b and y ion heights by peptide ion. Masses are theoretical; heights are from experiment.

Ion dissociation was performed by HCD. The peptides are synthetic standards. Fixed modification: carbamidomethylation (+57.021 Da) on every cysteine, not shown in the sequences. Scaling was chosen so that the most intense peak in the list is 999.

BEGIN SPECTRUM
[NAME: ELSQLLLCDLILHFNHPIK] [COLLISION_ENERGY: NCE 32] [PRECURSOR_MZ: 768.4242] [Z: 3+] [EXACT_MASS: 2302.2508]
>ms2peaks
147.113 : 217 y1
243.134 : 320 b2
330.166 : 88 b3
357.250 : 740 y3
446.743 : 102 y7²⁺
458.225 : 98 b4
494.309 : 233 y4
571.309 : 103 b5
608.352 : 173 y5
616.369 : 173 y10²⁺
673.883 : 135 y11²⁺
753.898 : 779 y12²⁺
755.420 : 397 y6
810.440 : 999 y13²⁺
866.982 : 740 y14²⁺
892.479 : 624 y7
923.524 : 487 y15²⁺
1005.563 : 609 y8
1031.069 : 369 y17²⁺
1118.647 : 264 y9
1231.731 : 88 y10
1346.758 : 213 y11
1506.789 : 215 y12
1619.873 : 137 y13
END SPECTRUM

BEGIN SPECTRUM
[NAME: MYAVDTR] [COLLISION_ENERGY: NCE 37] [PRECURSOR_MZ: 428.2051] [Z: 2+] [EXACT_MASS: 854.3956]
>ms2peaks
175.119 : 352 y1
276.167 : 999 y2
295.111 : 49 b2
366.148 : 51 b3
391.194 : 60 y3
490.262 : 50 y4
561.299 : 268 y5
724.362 : 106 y6
END SPECTRUM

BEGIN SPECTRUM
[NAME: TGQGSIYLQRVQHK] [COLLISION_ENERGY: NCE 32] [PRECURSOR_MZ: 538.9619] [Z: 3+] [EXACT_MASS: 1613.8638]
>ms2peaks
147.113 : 102 y1
159.076 : 261 b2
284.172 : 137 y2
287.135 : 72 b3
334.204 : 4 y5²⁺
344.156 : 20 b4
398.233 : 27 y6²⁺
412.230 : 29 y3
454.775 : 110 y7²⁺
511.299 : 23 y4
536.307 : 380 y8²⁺
544.273 : 9 b6
552.793 : 4 b10²⁺
592.849 : 144 y9²⁺
636.365 : 165 y10²⁺
664.875 : 999 y11²⁺
667.400 : 49 y5
728.905 : 189 y12²⁺
734.886 : 14 b13²⁺
757.415 : 286 y13²⁺
795.458 : 82 y6
908.542 : 77 y7
1071.606 : 95 y8
1184.690 : 13 y9
1328.743 : 11 y11
1331.707 : 5 b12
END SPECTRUM

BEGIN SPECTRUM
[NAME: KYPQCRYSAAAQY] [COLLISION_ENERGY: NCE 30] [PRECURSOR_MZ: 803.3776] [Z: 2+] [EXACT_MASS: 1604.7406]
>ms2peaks
182.081 : 94 y1
292.166 : 543 b2
310.140 : 254 y2
381.177 : 91 y3
389.218 : 10 b3
452.214 : 29 y4
517.277 : 22 b4
523.251 : 19 y5
542.256 : 44 b8²⁺
577.774 : 51 b9²⁺
609.272 : 11 y10²⁺
610.283 : 14 y6
613.293 : 199 b10²⁺
648.811 : 404 b11²⁺
657.798 : 850 y11²⁺
712.841 : 680 b12²⁺
739.330 : 226 y12²⁺
773.346 : 11 y7
833.409 : 23 b6
929.448 : 43 y8
996.472 : 32 b7
1083.504 : 34 b8
1089.478 : 115 y9
1154.541 : 56 b9
1217.537 : 62 y10
1225.578 : 100 b10
1296.615 : 197 b11
1314.590 : 999 y11
1424.674 : 10 b12
1477.653 : 30 y12
END SPECTRUM

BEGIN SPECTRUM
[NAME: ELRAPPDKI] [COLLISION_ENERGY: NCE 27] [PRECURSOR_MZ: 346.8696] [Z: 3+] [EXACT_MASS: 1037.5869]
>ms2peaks
132.102 : 89 y1
260.197 : 493 y2
284.166 : 66 b5²⁺
285.168 : 92 y5²⁺
375.224 : 304 y3
399.235 : 276 b3
470.272 : 457 b4
472.277 : 999 y4
569.329 : 99 y5
END SPECTRUM

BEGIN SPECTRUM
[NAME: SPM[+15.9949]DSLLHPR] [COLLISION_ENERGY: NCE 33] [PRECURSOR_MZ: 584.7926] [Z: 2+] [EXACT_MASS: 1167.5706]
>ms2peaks
175.119 : 207 y1
185.092 : 198 b2
272.172 : 999 y2
332.127 : 58 b3
361.719 : 22 y6²⁺
409.231 : 561 y3
419.233 : 31 y7²⁺
447.154 : 138 b4
492.750 : 203 y8²⁺
497.737 : 17 b9²⁺
522.315 : 416 y4
534.186 : 67 b5
541.277 : 876 y9²⁺
635.399 : 264 y5
647.271 : 51 b6
722.431 : 519 y6
760.355 : 48 b7
837.458 : 729 y7
897.413 : 92 b8
984.493 : 291 y8
994.466 : 24 b9
END SPECTRUM

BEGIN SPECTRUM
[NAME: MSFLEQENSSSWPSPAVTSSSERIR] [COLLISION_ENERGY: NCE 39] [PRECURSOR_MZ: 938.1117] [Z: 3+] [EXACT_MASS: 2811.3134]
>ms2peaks
175.119 : 907 y1
219.080 : 339 b2
288.203 : 149 y2
366.148 : 367 b3
444.304 : 141 y3
468.249 : 109 y8²⁺
517.783 : 131 y9²⁺
601.828 : 661 y11²⁺
645.344 : 246 y12²⁺
693.870 : 999 y13²⁺
786.910 : 256 y14²⁺
830.426 : 108 y15²⁺
873.942 : 195 y16²⁺
917.458 : 210 y17²⁺
935.490 : 284 y8
974.480 : 218 y18²⁺
1034.559 : 111 y9
1103.030 : 158 y20²⁺
1167.552 : 263 y21²⁺
1289.681 : 140 y12
1386.734 : 288 y13
END SPECTRUM

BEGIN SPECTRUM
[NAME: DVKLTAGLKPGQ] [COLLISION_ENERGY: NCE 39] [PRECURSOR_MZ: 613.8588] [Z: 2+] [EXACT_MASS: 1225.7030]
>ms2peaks
147.076 : 275 y1
204.098 : 288 y2
215.103 : 81 b2
301.151 : 999 y3
335.698 : 3 y7²⁺
343.198 : 594 b3
429.246 : 321 y4
456.282 : 394 b4
506.811 : 80 y10²⁺
542.330 : 26 y5
557.329 : 36 b5
599.351 : 117 y6
628.366 : 13 b6
670.388 : 134 y7
685.388 : 15 b7
771.436 : 250 y8
798.472 : 11 b8
884.520 : 117 y9
926.567 : 4 b9
1012.615 : 21 y10
END SPECTRUM

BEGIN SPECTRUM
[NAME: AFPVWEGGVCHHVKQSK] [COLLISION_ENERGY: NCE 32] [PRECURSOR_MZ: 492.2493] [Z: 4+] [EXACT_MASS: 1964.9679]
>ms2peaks
147.113 : 76 y1
197.127 : 378 y5³⁺
219.113 : 221 b2
234.145 : 126 y2
295.187 : 9 y5²⁺
316.166 : 15 b3
341.843 : 31 y8³⁺
362.203 : 118 y3
363.716 : 61 y6²⁺
393.873 : 39 y10³⁺
412.880 : 54 y11³⁺
432.246 : 79 y7²⁺
490.298 : 159 y4
512.261 : 595 y8²⁺
517.921 : 49 y13³⁺
561.795 : 75 y9²⁺
583.295 : 240 y15³⁺
589.367 : 108 y5
590.306 : 168 y10²⁺
618.817 : 698 y11²⁺
683.338 : 402 y12²⁺
726.426 : 134 y6
776.378 : 999 y13²⁺
825.912 : 178 y14²⁺
863.485 : 55 y7
1023.515 : 57 y8
1236.627 : 53 y11
1365.669 : 10 y12
END SPECTRUM

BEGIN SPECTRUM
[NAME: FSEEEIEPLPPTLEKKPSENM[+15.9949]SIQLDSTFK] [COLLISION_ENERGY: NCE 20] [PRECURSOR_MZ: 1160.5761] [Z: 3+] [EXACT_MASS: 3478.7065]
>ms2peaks
294.181 : 145 y2
482.261 : 316 y4
493.193 : 209 b4
622.235 : 560 b5
735.320 : 576 b6
806.880 : 144 y14²⁺
864.362 : 999 b7
934.975 : 211 y16²⁺
1074.499 : 447 b9
1260.157 : 135 y22²⁺
1308.683 : 679 y23²⁺
1373.204 : 211 y24²⁺
1612.752 : 141 y14
END SPECTRUM

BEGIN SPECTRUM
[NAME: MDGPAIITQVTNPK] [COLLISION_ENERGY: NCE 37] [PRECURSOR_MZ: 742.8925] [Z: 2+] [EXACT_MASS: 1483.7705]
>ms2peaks
147.113 : 82 y1
244.166 : 627 y2
247.075 : 121 b2
304.096 : 129 b3
358.208 : 325 y3
401.149 : 26 b4
459.256 : 431 y4
472.186 : 130 b5
558.325 : 225 y5
585.270 : 74 b6
686.383 : 181 y6
698.354 : 17 b7
787.431 : 781 y7
900.515 : 999 y8
1013.599 : 302 y9
1084.636 : 155 y10
1181.689 : 21 y11
1238.710 : 43 y12
1353.737 : 22 y13
END SPECTRUM

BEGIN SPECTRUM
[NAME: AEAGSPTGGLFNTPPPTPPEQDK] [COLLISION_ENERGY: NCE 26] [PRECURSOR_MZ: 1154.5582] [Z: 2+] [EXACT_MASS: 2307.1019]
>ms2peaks
147.113 : 10 y1
201.087 : 18 b2
262.140 : 23 y2
272.124 : 11 b3
329.146 : 5 b4
390.198 : 25 y3
416.178 : 42 b5
519.241 : 8 y4
614.278 : 33 b7
616.294 : 49 y5
671.299 : 29 b8
713.346 : 746 y6
728.321 : 22 b9
814.394 : 31 y7
841.405 : 80 b10
847.923 : 6 y16²⁺
911.447 : 85 y8
946.973 : 336 y18²⁺
988.473 : 59 b11
990.489 : 42 y19²⁺
1008.500 : 219 y9
1019.000 : 31 y20²⁺
1054.518 : 42 y21²⁺
1102.516 : 62 b12
1105.552 : 999 y10
1119.040 : 5 y22²⁺
1203.564 : 281 b13
1206.600 : 134 y11
1300.617 : 31 b14
1320.643 : 88 y12
1397.670 : 7 b15
1467.711 : 108 y13
1580.796 : 22 y14
1595.770 : 66 b17
1637.817 : 34 y15
1694.838 : 51 y16
1795.886 : 7 y17
1892.939 : 44 y18
END SPECTRUM

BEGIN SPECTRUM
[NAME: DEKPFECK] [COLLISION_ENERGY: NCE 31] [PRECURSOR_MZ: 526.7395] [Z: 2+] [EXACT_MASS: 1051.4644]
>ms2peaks
147.113 : 158 y1
245.077 : 39 b2
307.143 : 230 y2
340.657 : 37 y5²⁺
404.705 : 264 y6²⁺
436.186 : 69 y3
469.226 : 220 y7²⁺
583.254 : 77 y4
680.307 : 999 y5
746.336 : 85 b6
808.402 : 106 y6
END SPECTRUM